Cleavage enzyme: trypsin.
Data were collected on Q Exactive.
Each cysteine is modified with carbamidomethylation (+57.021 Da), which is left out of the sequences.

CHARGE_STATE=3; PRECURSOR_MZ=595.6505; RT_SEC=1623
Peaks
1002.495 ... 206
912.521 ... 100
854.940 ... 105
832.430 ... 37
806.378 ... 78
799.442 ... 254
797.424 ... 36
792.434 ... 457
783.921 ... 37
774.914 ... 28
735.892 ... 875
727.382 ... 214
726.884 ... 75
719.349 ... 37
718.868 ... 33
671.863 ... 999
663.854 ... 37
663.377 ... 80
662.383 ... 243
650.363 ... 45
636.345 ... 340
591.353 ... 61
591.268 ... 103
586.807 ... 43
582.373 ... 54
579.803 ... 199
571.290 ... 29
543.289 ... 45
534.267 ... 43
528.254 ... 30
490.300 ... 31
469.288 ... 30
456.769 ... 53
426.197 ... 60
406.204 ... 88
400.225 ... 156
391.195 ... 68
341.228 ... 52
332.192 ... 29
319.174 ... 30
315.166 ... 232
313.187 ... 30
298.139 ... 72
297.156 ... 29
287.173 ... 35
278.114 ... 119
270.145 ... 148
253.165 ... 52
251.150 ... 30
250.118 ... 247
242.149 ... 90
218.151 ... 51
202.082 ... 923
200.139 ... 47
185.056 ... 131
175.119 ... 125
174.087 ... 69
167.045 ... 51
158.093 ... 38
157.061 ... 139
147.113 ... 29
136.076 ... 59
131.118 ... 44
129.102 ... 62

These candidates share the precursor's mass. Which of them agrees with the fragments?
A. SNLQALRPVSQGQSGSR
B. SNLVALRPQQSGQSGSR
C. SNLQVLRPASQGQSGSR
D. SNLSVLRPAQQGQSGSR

Result: A, SNLQALRPVSQGQSGSR.

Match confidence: very high
Fragment annotation:
y1-NH3	158.093
a2	174.087
y1	175.119
b2-NH3	185.056
b2	202.082
internal LQ	242.149
a3	287.173
b3-H2O	297.156
b3-NH3	298.139
internal LQA	313.187
b3	315.166
y3	319.174
internal ALR	341.228
y4	406.204
b4-NH3	426.197
internal QALR	469.288
y5	534.267
y11-NH3++	571.290
y11++	579.803
y12++	636.345
y13++	671.863
y7	719.349
y14-H2O++	726.884
y14-NH3++	727.382
y14++	735.892
y15-NH3++	783.921
y15++	792.434
y8	806.378
y10	1002.495
Likely also present: NYLHATTLTR, charge 2, m/z 595.32; its peaks: b2 278.114, b3 391.195, y4 490.300, b4 528.254, y6 662.383, y7 799.442, y8 912.521